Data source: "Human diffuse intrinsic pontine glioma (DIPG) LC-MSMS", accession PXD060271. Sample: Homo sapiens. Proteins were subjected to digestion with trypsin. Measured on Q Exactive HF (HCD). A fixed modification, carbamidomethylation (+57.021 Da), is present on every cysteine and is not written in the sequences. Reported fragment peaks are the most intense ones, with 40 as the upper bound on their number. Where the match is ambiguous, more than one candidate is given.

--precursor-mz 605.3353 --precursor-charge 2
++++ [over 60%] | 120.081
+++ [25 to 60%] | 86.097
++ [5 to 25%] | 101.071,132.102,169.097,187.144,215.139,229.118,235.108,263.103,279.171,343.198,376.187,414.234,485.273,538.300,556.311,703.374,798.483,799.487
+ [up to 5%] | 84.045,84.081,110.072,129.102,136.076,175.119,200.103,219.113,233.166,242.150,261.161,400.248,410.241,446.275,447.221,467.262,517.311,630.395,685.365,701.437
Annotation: 132.102: y1; 279.171: y2; 215.139: b2; 343.198: b3; 414.234: b4; 485.273: b5; 556.311: b6; 703.374: b7; 261.161: y2-18; 376.187: y3-18; 467.262: b5-18; 538.300: b6-18; 685.365: b7-18; 187.144: a2; 200.103: internal QA; 219.113: internal AF; 229.118: internal LD; 235.108: internal DF-28; 242.150: internal LQ; 263.103: internal DF; 447.221: internal AFLD; 84.045: Imm-Q-17; 86.097: Imm-L/I; 101.071: Imm-Q; 120.081: Imm-F
Peptide call: TLQAAAFLDFL
Estimated confidence: high
Mods: none
Elemental formula: C58H88N12O16
Theoretical neutral mass: 1208.6441 Da
Backbone bonds with an ion: 8 of 10
Precursor neutral mass: 1208.656 Da
Termini: one end was not made by the enzyme
Order taken from the database: T1-L2, L8-D9